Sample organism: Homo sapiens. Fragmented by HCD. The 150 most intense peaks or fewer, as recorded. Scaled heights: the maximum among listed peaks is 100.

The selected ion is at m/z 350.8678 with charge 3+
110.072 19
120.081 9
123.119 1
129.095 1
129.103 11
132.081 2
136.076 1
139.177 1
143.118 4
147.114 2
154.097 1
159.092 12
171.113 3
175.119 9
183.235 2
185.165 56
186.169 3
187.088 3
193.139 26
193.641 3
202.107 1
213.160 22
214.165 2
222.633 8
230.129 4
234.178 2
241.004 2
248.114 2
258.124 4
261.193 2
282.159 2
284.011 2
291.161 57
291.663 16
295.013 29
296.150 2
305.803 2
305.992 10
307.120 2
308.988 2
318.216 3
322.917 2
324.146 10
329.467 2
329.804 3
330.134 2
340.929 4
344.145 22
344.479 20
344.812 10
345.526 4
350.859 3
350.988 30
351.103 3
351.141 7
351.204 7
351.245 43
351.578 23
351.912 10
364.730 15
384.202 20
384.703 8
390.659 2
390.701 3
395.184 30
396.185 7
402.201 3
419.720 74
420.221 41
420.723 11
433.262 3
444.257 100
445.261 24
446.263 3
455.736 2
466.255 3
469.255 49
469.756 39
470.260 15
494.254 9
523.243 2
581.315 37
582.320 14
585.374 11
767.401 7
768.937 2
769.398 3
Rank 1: IVAWHPTAR 99%
Elemental formula: C49H75N15O11
Bond coverage: 6 of 8
Protein: Coronin-1C (CORO1C, Q9ULV4)
Location: 135-143
Taxon: Homo sapiens
Precursor neutral mass: 1049.582 Da
Peaks accounted for:
| m/z | ion |
|---|---|
| 110.072 | immonium H |
| 143.118 | internal VA-CO |
| 159.092 | immonium W |
| 171.113 | internal VA |
| 175.119 | y1 |
| 185.165 | a2 |
| 186.169 | a2 isotope |
| 213.160 | b2 |
| 214.165 | b2 isotope |
| 222.633 | y4++ |
| 230.129 | internal AW-CO |
| 258.124 | internal AW |
| 282.159 | y5-H2O++ |
| 291.161 | y5++ |
| 291.663 | y5++ isotope |
| 296.150 | internal WH-CO |
| 324.146 | internal WH |
| 384.202 | y6++ |
| 384.703 | y6++ isotope |
| 395.184 | internal AWH |
| 396.185 | internal AWH isotope |
| 419.720 | y7++ |
| 420.221 | y7++ isotope |
| 420.723 | y7++ 2nd isotope |
| 444.257 | y4 |
| 445.261 | y4 isotope |
| 446.263 | y4 2nd isotope |
| 469.255 | y8++ |
| 469.756 | y8++ isotope |
| 470.260 | y8++ 2nd isotope |
| 494.254 | internal VAWH |
| 581.315 | y5 |
| 582.320 | y5 isotope |
| 767.401 | y6 |